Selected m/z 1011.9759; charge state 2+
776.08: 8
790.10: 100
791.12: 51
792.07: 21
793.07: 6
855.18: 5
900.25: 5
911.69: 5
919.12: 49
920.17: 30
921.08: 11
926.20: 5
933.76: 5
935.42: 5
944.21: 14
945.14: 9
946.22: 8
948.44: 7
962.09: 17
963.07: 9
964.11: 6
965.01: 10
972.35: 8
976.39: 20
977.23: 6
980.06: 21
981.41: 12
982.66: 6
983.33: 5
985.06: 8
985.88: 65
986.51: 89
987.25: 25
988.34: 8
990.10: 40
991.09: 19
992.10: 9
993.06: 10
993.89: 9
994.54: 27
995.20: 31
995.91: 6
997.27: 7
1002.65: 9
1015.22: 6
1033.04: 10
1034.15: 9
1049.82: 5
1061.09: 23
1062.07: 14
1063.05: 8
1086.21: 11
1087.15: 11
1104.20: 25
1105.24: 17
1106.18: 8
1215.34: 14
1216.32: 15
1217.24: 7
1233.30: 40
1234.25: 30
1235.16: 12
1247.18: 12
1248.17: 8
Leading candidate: DVVTFLTWAAEPEMEER
Match probability: 0.90
Runners-up: none found
Modifications: none | Elemental formula: C90H135N21O30S | Mass error: -1.6 ppm | Intensity explained: 48% | Bond coverage: 6 of 16 | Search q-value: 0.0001 | Precursor neutral mass: 2021.937 Da | Residues the ladder does not order: D1-V3, T4-T7, P12-R17
Annotation: b(7) = 776.08; y(6) = 790.10; y(6) 13C = 791.12; y(14)^2 = 855.18; y(7) = 919.12; y(7) 13C = 920.17; b(8)-H2O = 944.21; b(8)-H2O 13C = 945.14; y(8) = 990.10; y(8) 13C = 991.09; precursor-H2O^2 = 1002.65; b(9)-H2O = 1015.22; y(9) = 1061.09; y(9) 13C = 1062.07; b(10)-H2O = 1086.21; b(10) = 1104.20; b(10) 13C = 1105.24; b(11)-H2O = 1215.34; b(11) = 1233.30; b(11) 13C = 1234.25; y(10) = 1247.18; y(10) 13C = 1248.17

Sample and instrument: The protease used was trypsin. Fragmentation used: CID. Fragments were measured at unit resolution, so match them within 0.5 m/z.